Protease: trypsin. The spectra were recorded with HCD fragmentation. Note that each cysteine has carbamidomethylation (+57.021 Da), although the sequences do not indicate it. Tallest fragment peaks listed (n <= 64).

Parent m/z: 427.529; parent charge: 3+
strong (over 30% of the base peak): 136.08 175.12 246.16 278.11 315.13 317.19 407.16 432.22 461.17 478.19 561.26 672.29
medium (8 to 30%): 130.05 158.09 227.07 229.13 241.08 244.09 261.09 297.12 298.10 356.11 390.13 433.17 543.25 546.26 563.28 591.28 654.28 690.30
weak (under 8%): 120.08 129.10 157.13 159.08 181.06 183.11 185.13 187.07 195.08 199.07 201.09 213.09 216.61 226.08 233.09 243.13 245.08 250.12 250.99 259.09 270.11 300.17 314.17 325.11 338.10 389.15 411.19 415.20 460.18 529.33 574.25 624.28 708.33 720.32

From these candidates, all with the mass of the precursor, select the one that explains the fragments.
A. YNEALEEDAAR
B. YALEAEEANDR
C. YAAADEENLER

A
Counting the matched b and y ions gives 12 for A, 1 for B and 1 for C.

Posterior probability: 0.99
Assigned peaks:
432.22: y4
561.26: y5
317.19: y3
278.11: b2
136.08: imm(Y)
478.19: b4
407.16: b3
175.12: y1
246.16: y2
315.13: int NEA
672.29: y6-H2O
461.17: b4-NH3
690.30: y6
543.25: y5-H2O
244.09: int NE
241.08: int EE-H2O
261.09: b2-NH3
563.28: a5
591.28: b5
297.12: int NEA-H2O
390.13: b3-NH3
229.13: y2-NH3
158.09: y1-NH3
227.07: int ED-H2O
201.09: int EA
574.25: b5-NH3
187.07: int DA
159.08: int DA-CO
243.13: int LE
250.12: a2
300.17: y3-NH3
460.18: b4-H2O
259.09: int EE
720.32: b6
314.17: int EAL
226.08: int NE-H2O
216.61: y4^2
157.13: int AL-CO
389.15: b3-H2O
185.13: int AL
245.08: int ED